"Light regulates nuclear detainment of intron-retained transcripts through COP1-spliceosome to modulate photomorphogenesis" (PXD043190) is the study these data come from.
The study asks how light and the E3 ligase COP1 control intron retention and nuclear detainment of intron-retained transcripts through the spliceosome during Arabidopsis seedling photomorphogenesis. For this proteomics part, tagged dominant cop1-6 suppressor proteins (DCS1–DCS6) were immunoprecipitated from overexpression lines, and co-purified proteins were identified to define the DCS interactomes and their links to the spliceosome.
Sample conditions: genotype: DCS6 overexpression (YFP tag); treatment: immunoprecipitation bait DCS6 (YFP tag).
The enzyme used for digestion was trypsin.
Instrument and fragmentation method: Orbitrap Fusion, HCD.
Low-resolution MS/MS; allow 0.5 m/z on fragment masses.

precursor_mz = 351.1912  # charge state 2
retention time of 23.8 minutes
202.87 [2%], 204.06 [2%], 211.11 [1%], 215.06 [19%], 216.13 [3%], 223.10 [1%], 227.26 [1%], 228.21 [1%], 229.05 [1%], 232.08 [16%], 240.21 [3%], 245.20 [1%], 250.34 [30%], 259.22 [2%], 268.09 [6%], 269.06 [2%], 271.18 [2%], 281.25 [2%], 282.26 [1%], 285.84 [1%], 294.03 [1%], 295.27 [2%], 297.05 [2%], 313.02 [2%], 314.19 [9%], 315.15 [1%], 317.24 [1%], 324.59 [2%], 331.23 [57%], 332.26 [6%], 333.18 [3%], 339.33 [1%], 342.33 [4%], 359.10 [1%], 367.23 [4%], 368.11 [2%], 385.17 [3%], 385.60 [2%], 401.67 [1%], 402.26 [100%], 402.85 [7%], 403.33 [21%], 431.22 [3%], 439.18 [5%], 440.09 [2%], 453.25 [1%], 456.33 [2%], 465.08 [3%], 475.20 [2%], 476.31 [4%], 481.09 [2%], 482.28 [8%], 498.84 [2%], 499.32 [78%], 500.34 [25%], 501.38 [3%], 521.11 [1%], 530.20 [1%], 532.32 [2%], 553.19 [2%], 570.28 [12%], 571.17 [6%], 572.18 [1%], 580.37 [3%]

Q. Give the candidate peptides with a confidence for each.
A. MAPAVGR
Est. probability: 0.99
Other contenders: none close

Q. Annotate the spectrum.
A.
- y2+, 232.08
- y3+, 331.23
- y4+, 402.26
- y5+, 499.32
- y5++, 250.34
- y6+, 570.28
- y2-NH3+, 215.06
- y3-NH3+, 314.19
- y5-NH3+, 482.28
- y5+ 13C, 500.34
- y6+ 13C, 571.17

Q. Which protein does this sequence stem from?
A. Probable sarcosine oxidase (At2g24580, Q9SJA7), residues 361 to 367 (not unique: other genes encoding it, 1).

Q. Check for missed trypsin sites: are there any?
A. The peptide contains none.